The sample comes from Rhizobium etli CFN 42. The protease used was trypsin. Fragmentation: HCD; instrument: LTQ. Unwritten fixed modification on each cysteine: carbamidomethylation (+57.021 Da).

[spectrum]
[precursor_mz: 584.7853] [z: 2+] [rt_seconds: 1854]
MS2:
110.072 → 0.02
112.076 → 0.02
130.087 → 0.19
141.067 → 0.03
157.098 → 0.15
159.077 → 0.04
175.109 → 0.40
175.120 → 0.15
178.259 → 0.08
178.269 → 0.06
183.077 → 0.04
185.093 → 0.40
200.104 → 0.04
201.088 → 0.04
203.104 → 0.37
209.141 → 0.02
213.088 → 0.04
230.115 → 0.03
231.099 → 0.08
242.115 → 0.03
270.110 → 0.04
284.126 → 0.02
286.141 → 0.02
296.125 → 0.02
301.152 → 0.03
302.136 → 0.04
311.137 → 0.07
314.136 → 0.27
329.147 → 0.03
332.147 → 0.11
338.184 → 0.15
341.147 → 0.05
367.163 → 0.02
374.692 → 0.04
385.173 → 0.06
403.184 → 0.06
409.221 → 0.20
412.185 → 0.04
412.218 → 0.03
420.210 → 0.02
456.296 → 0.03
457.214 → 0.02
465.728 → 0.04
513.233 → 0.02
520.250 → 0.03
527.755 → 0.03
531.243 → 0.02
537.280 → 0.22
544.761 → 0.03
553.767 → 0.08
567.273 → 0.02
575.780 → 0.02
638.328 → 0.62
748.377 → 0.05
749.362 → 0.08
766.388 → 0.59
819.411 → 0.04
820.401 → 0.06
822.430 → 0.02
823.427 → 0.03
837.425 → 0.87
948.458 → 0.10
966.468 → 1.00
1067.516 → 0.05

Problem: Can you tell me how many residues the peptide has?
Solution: A total of 10 residues.

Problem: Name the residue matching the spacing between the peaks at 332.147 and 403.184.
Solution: A gap of 71.037 fits alanine (A), residue mass 71.037.

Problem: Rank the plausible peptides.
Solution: {"TTEAQTQAYR": "near certain, 99%"}

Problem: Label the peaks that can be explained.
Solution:
ion	m/z
y8	966.468
y7	837.425
y5	638.328
y6	766.388
a2	175.109
b2-18	185.093
b2	203.104
b3-18	314.136
y4	537.280
y3	409.221
y2	338.184
y1	175.120
b3	332.147
y8-18	948.458
int(TE)	231.099
y6-17	749.362
int(EAQ-18)	311.137
y7-17	820.401
b4	403.184
b4-18	385.173
y9	1067.516
y6-18	748.377
int(EA-18)	183.077
int(TEA)	302.136
int(TE-18)	213.088
y6-18^2	374.692
int(EA)	201.088
int(AQ)	200.104
y7-18	819.411
y4-17	520.250
int(EAQ)	329.147
int(AQT)	301.152
int(QT)	230.115
precursor-18^2	575.780
b5	531.243
int(TEA-18)	284.126
b5-18	513.233

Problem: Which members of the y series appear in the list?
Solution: y1, y2, y3, y4, y5, y6, y7, y8 and y9.

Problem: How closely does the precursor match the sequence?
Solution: Using the theoretical m/z of 584.7833, one obtains an error of +3.4 ppm.

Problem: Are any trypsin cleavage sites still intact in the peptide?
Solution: It has none.